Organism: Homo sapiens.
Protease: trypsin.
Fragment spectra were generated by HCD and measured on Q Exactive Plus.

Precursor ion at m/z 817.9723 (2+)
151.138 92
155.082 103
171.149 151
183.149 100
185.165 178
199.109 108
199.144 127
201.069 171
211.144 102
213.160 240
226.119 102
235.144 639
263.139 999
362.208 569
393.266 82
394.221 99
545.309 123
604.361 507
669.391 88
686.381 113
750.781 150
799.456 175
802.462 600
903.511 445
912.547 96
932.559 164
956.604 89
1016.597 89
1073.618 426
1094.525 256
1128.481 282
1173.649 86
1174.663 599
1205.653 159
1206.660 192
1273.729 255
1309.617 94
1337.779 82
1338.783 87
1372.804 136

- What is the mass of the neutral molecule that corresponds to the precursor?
  (m/z − 1.00728) × 2 = 1633.930 Da.

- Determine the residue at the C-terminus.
  Residue: lysine (K).

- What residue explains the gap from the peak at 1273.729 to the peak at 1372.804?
  The distance between the peaks is 99.075, which fits the residue mass of valine (V), 99.068.

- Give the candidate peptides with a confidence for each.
  YVVVTGITPTPLGEGK(+4.03) [secure]

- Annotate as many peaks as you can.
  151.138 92 y1
155.082 103 ?
171.149 151 int. VV-CO
183.149 100 int. PL-CO
185.165 178 ?
199.109 108 int. TP
199.144 127 int. VV
201.069 171 ?
211.144 102 int. PL
213.160 240 ?
226.119 102 ?
235.144 639 a2
263.139 999 b2
362.208 569 b3
393.266 82 ?
394.221 99 y4
545.309 123 ?
604.361 507 y6
669.391 88 ?
686.381 113 ?
750.781 150 ?
799.456 175 ?
802.462 600 y8
903.511 445 y9
912.547 96 ?
932.559 164 ?
956.604 89 ?
1016.597 89 y10
1073.618 426 y11
1094.525 256 ?
1128.481 282 ?
1173.649 86 ?
1174.663 599 y12
1205.653 159 ?
1206.660 192 ?
1273.729 255 y13
1309.617 94 ?
1337.779 82 ?
1338.783 87 ?
1372.804 136 y14

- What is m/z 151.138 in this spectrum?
  m/z 151.138 is identified as y1, representing the last residue (K), charge 1+.